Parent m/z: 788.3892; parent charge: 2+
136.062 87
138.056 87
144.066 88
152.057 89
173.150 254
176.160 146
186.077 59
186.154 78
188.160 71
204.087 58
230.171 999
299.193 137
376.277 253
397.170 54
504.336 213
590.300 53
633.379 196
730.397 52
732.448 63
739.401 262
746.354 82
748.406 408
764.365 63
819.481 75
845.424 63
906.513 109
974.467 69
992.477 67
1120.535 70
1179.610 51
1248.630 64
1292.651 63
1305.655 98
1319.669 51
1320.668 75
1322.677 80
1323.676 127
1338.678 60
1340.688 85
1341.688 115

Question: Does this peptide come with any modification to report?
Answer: Yes, a TMT 6/10/11-plex tag on the N-terminus, phosphorylation on S1 and a TMT 6/10/11-plex tag on K10.

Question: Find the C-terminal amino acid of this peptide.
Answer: K, lysine.

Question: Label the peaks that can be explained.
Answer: 376.277 -> y1 +K(tmt), 504.336 -> y2 +Q, 633.379 -> y3 +E, 732.448 -> y4 +V, 819.481 -> y5 +S, 906.513 -> y6 +S, 1179.610 -> y9 +GSE, 397.170 -> b1 +(tmt)-S(ph), 746.354 -> b6-H3PO4, 845.424 -> b7-H3PO4, 974.467 -> b8-H3PO4, 739.401 -> prec-H3PO4 2+, 230.171 -> intact tag

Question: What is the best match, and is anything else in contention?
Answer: (tmt)-S(ph)GSESSVEQK(tmt) (0.98)

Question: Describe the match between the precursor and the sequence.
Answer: That is an error of +2.8 ppm, since the calculated m/z is 788.3870.